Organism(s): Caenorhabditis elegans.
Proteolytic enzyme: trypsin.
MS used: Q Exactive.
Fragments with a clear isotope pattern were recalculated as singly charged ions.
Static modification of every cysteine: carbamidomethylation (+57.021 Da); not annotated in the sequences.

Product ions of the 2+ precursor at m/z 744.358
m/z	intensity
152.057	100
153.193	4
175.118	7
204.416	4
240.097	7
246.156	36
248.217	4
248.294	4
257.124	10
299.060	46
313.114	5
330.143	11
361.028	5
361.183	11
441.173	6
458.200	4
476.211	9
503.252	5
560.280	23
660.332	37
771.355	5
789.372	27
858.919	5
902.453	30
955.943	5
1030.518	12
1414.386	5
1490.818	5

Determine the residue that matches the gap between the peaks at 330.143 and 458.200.
The spacing of 128.057 matches glutamine (Q), whose residue mass is 128.059.

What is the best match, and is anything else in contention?
* SNQQQIEALDDAR, probability 0.99

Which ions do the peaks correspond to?
175.12: y1, 246.16: y2, 257.12: int QQ, 313.11: b3-NH3, 330.14: b3, 361.18: y3, 441.17: b4-NH3, 458.20: b4, 476.21: y4, 660.33: y6, 771.36: y7-H2O, 789.37: y7, 902.45: y8, 1030.52: y9

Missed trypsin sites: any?
Count: 0.

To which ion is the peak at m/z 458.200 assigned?
The annotation at m/z 458.200 is b4, which stands for the first 4 residues (SNQQ), charge 1+.

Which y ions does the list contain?
y1, y2, y3, y4, y6, y7, y8 and y9.